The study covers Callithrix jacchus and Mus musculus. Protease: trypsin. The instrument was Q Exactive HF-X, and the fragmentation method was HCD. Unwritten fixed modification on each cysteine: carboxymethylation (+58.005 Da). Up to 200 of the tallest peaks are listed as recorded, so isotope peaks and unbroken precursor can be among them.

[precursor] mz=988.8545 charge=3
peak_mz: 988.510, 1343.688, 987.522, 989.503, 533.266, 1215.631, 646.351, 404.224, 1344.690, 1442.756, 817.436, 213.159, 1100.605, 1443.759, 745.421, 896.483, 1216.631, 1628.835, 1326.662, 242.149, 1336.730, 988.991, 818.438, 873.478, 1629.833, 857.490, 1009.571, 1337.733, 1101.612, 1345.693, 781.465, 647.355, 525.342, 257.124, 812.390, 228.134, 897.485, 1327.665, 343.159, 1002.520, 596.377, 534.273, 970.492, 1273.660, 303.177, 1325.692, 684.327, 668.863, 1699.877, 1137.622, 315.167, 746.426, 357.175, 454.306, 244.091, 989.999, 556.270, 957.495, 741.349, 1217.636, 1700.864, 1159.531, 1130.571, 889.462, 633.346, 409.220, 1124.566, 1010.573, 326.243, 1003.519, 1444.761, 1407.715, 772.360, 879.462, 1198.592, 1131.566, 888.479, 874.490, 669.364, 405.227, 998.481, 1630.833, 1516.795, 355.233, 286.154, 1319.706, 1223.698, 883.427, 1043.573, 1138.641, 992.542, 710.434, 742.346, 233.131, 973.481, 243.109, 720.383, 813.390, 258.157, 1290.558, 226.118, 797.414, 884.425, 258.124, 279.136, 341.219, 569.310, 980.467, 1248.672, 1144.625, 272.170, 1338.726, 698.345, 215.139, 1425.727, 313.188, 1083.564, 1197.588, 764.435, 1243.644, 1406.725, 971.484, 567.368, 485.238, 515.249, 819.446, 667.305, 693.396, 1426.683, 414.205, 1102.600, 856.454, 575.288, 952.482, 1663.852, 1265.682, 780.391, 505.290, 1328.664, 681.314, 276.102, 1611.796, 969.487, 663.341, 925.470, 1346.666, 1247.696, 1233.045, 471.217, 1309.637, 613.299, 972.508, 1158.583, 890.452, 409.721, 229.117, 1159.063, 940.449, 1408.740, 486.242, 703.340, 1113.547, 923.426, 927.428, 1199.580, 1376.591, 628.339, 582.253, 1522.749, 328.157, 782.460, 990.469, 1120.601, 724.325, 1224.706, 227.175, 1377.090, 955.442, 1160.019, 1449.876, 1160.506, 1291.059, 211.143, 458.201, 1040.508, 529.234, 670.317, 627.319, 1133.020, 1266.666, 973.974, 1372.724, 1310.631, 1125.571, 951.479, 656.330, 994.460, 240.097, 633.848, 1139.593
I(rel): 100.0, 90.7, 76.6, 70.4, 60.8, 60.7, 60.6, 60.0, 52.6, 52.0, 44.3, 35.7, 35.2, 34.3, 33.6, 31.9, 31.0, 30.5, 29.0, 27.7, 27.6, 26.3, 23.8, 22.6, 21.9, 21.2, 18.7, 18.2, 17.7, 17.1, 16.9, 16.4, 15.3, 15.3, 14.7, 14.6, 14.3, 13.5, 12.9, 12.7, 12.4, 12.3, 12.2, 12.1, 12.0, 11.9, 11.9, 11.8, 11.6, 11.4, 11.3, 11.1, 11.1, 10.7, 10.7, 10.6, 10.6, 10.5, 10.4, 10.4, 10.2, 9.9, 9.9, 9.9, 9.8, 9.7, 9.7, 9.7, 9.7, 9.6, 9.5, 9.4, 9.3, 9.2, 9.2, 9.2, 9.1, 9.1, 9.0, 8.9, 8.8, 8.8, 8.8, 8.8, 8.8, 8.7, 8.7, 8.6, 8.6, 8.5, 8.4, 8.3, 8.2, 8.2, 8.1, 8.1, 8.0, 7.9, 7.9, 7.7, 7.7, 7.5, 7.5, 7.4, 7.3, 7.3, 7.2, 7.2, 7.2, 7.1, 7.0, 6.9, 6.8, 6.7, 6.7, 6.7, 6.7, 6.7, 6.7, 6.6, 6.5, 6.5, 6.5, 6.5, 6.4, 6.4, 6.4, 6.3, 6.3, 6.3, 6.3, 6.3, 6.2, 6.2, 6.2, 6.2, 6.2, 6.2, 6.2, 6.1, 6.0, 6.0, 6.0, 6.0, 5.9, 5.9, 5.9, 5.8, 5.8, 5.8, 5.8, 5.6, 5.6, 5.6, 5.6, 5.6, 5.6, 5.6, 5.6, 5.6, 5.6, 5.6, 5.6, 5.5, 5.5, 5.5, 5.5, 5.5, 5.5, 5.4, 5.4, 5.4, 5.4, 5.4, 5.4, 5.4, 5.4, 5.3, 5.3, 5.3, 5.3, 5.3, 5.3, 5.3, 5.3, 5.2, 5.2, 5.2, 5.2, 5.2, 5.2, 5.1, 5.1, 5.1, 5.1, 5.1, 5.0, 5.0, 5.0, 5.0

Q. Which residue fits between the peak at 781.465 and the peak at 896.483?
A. That is a gap of 115.018, so it matches aspartate (D) (residue mass 115.027).

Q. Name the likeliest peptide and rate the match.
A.
1. VILQAANADIQQAWVQDINQVLETQR	0.99

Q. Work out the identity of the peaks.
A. 303.177 (y2 +QR) | 404.224 (y3 +T) | 533.266 (y4 +E) | 646.351 (y5 +L) | 745.421 (y6 +V) | 873.478 (y7 +Q) | 1100.605 (y9 +IN) | 1215.631 (y10 +D) | 1343.688 (y11 +Q) | 1442.756 (y12 +V) | 1628.835 (y13 +W) | 1699.877 (y14 +A) | 213.159 (b2 +VI) | 326.243 (b3 +L) | 454.306 (b4 +Q) | 525.342 (b5 +A) | 596.377 (b6 +A) | 781.465 (b8 +NA) | 896.483 (b9 +D) | 1009.571 (b10 +I) | 1137.622 (b11 +Q) | 1265.682 (b12 +Q) | 1336.730 (b13 +A) | 286.154 (y2-NH3) | 628.339 (y5-H2O) | 315.167 (y5-NH3++) | 856.454 (y7-NH3) | 970.492 (y8-NH3) | 1198.592 (y10-NH3) | 1325.692 (y11-H2O) | 1326.662 (y11-NH3) | 663.341 (y11-H2O++) | 1425.727 (y12-NH3) | 1611.796 (y13-NH3) | 969.487 (y16-H2O++) | 693.396 (b7-NH3) | 764.435 (b8-NH3) | 879.462 (b9-NH3) | 992.542 (b10-NH3) | 1120.601 (b11-NH3) | 1319.706 (b13-NH3) | 227.175 (internal IL) | 228.134 (internal VQ) | 229.117 (internal DI) | 242.149 (internal LQ) | 243.109 (internal NQ) | 244.091 (internal QD) | 257.124 (internal QQ) | 258.124 (internal AW) | 313.188 (internal LQA) | 341.219 (internal QVL) | 343.159 (internal VQD) | 355.233 (internal ILQ) | 357.175 (internal DIQ) | 471.217 (internal QDIN) | 485.238 (internal DIQQ) | 405.227 (y3 isotope) | 534.273 (y4 isotope) | 647.355 (y5 isotope) | 746.426 (y6 isotope) | 897.485 (b9 isotope) | 1010.573 (b10 isotope) | 1101.612 (y9 isotope) | 1216.631 (y10 isotope) | 1217.636 (y10 2nd isotope) | 1327.665 (y11-NH3 isotope) | 1328.664 (y11-NH3 2nd isotope) | 1337.733 (b13 isotope) | 1338.726 (b13 2nd isotope) | 1344.690 (y11 isotope) | 1345.693 (y11 2nd isotope) | 1443.759 (y12 isotope) | 1444.761 (y12 2nd isotope) | 1629.833 (y13 isotope) | 1630.833 (y13 2nd isotope)

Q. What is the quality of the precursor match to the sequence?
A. We calculate m/z 988.8561, so the error is -1.6 ppm.

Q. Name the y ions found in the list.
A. y2, y3, y4, y5, y6, y7, y9, y10, y11, y12, y13 and y14.

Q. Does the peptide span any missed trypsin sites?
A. None were missed.